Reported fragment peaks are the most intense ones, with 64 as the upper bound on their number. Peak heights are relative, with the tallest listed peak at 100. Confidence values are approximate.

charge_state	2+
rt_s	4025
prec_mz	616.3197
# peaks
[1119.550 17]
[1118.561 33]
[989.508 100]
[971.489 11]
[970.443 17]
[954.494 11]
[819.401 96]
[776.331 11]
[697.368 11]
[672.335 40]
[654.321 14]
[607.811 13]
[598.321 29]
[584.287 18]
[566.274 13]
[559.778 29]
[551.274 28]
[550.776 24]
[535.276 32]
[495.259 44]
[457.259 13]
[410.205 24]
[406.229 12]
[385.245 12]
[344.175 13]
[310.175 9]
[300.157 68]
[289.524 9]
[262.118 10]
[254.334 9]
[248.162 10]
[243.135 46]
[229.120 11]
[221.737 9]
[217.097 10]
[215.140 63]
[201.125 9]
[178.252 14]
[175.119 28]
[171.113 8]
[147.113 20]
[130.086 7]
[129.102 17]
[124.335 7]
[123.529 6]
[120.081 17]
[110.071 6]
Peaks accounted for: 989.508 = y9 | 819.401 = y7 | 300.157 = b3 | 215.140 = a2 | 243.135 = b2 | 495.259 = y9^2 | 672.335 = y6 | 1118.561 = y10 | 535.276 = y5 | 559.778 = y10^2 | 551.274 = y10-NH3^2 | 550.776 = y10-H2O^2 | 410.205 = y7^2 | 147.113 = y1 | 120.081 = immonium F | 129.102 = y1-H2O | 654.321 = y6-H2O | 607.811 = precursor-NH3^2 | 406.229 = y4 | 971.489 = y9-H2O | 697.368 = b6 | 248.162 = y2 | 171.113 = int. GI | 130.086 = y1-NH3 | 110.071 = immonium H
Peptide: IEGIFHESATK
How sure: 0.99
PTMs: none
Elemental formula: C55H86N14O18
Monoisotopic mass: 1230.6245 Da
Explained intensity: 73%
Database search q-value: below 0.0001
Measured neutral mass: 1230.625 Da
Order taken from the database: S8-A9

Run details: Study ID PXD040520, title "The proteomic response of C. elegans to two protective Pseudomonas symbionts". The biological source of the sample is Caenorhabditis elegans. Sample conditions: material: whole body; genotype: wild type; treatment: Pseudomonas lurida MYb11; time: 12 h post L4 (young adult); medium: peptone-free medium plates. Digested with trypsin. Acquisition: HCD on Orbitrap Fusion Lumos.